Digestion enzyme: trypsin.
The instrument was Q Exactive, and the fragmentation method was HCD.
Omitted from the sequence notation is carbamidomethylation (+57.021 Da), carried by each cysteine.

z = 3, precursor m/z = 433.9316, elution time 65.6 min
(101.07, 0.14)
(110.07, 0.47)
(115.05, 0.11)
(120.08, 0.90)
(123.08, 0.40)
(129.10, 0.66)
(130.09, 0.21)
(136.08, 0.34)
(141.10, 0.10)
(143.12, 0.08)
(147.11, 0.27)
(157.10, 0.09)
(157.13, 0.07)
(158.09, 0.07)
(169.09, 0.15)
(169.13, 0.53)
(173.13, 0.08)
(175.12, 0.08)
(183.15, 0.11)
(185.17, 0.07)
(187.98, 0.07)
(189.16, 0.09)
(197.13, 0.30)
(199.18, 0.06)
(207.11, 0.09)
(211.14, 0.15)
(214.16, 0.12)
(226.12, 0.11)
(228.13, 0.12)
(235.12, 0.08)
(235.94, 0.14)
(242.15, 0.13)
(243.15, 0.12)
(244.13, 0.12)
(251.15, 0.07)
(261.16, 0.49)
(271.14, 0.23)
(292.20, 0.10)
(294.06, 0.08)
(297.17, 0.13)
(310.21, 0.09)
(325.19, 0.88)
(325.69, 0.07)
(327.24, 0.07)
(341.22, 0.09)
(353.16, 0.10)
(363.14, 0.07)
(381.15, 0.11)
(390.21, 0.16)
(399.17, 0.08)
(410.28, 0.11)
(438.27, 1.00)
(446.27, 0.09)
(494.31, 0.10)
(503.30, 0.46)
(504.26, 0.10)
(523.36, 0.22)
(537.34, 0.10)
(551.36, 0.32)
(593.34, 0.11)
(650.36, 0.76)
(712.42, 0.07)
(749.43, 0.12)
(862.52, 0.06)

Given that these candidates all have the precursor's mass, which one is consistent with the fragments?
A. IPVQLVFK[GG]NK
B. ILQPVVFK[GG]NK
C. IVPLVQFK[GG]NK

Select A (IPVQLVFK[GG]NK).

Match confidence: secure
Annotated peaks:
y1	147.11
y2	261.16
y3	503.30
y4	650.36
y4²⁺	325.69
y5	749.43
y6	862.52
b2	211.14
b3	310.21
b4	438.27
b5	551.36
y1-H2O	129.10
y1-NH3	130.09
y2-H2O	243.15
y2-NH3	244.13
b3-H2O	292.20
a2	183.15
a4	410.28
a5	523.36
internal PVQ	325.19
internal VQL	341.22
internal FK[GG]N	504.26
internal PVQLV	537.34
Q immonium	101.07
F immonium	120.08